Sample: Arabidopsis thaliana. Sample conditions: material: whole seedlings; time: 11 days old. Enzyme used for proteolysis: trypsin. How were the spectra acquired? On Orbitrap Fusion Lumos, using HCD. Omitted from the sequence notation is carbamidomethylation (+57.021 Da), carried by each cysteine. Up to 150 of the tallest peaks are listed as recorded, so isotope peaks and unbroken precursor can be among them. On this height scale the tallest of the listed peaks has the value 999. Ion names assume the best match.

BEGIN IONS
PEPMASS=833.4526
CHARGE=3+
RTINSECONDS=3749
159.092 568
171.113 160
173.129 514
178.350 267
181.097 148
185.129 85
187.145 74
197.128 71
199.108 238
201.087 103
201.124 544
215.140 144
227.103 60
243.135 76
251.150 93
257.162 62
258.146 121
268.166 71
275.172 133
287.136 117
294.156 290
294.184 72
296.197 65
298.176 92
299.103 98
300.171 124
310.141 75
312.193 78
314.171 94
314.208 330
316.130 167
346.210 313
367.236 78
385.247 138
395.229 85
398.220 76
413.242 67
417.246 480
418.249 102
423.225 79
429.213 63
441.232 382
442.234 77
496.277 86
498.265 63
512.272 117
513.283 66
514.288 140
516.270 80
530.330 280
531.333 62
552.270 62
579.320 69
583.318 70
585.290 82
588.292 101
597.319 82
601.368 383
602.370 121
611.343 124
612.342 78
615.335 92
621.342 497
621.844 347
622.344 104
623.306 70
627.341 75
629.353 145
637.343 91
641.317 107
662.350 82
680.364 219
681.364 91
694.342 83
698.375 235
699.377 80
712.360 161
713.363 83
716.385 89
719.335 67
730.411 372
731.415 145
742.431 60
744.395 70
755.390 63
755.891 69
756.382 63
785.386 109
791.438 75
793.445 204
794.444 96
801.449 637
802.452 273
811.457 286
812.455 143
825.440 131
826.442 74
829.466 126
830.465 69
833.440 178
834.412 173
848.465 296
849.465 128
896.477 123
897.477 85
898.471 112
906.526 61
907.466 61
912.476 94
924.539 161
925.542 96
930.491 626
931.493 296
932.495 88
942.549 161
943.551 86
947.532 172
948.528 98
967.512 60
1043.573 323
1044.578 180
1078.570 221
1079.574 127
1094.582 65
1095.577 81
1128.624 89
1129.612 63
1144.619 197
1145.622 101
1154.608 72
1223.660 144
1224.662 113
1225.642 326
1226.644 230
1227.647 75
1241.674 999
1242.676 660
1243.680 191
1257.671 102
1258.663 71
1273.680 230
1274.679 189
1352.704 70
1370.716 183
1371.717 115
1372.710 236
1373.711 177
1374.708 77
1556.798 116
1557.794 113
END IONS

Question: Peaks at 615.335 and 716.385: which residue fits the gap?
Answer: The gap comes to 101.050. The residue that fits is threonine (T), residue mass 101.048.

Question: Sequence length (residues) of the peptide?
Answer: Length: 23 residues.

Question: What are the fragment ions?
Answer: 275.172 is y2+, 346.210 is y3+, 417.246 is y4+, 530.330 is y5+, 601.368 is y6+, 730.411 is y7+, 801.449 is y8+, 930.491 is y9+, 1043.573 is y10+, 1144.619 is y11+, 1241.674 is y12+, 621.342 is y12++, 1370.716 is y13+, 1556.798 is y14+, 201.124 is b2+, 314.208 is b3+, 385.247 is b4+, 514.288 is b5+, 615.335 is b6+, 716.385 is b7+, 829.466 is b8+, 942.549 is b9+, 1128.624 is b10+, 1257.671 is b11+, 257.162 is y2-H2O+, 258.146 is y2-NH3+, 912.476 is y9-H2O+, 513.283 is y10-H2O++, 1223.660 is y12-H2O+, 1352.704 is y13-H2O+, 296.197 is b3-H2O+, 367.236 is b4-H2O+, 496.277 is b5-H2O+, 597.319 is b6-H2O+, 698.375 is b7-H2O+, 811.457 is b8-H2O+, 924.539 is b9-H2O+, 173.129 is a2+, 171.113 is internal-PT-CO, 181.097 is internal-PT-H2O, 185.129 is internal-LA, 187.145 is internal-TL-CO, 197.128 is internal-TL-H2O, 199.108 is internal-PT, 201.087 is internal-AE, 215.140 is internal-TL, 227.103 is internal-EP, 243.135 is internal-LE, 294.184 is internal-PTL-H2O, 300.171 is internal-LW, 312.193 is internal-PTL, 314.171 is internal-LAE, 316.130 is internal-WE, 429.213 is internal-LWE, 441.232 is internal-EPTL, 512.272 is internal-PTLEA, 641.317 is internal-PTLEAE, 159.092 is W immonium, 418.249 is y4+ isotope, 442.234 is internal-EPTL isotope, 531.333 is y5+ isotope, 602.370 is y6+ isotope, 621.844 is y12++ isotope, 622.344 is y12++ 2nd isotope, 699.377 is b7-H2O+ isotope, 731.415 is y7+ isotope, 802.452 is y8+ isotope, 812.455 is b8-H2O+ isotope, 830.465 is b8+ isotope, 925.542 is b9-H2O+ isotope, 931.493 is y9+ isotope, 932.495 is y9+ 2nd isotope, 943.551 is b9+ isotope, 1044.578 is y10+ isotope, 1145.622 is y11+ isotope, 1224.662 is y12-H2O+ isotope, 1242.676 is y12+ isotope, 1243.680 is y12+ 2nd isotope, 1258.663 is b11+ isotope, 1371.717 is y13+ isotope, 1557.794 is y14+ isotope

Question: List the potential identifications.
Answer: SLLAETTLLWEPTLEAEALAAQK (confidence 99%)

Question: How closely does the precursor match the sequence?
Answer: The calculated m/z is 833.4511, so the error is +1.8 ppm.

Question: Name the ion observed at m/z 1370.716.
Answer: You are looking at y13+ at m/z 1370.716, which corresponds to the last 13 residues (EPTLEAEALAAQK), charge 1+.

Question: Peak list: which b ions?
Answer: b2, b3, b4, b5, b6, b7, b8, b9, b10 and b11.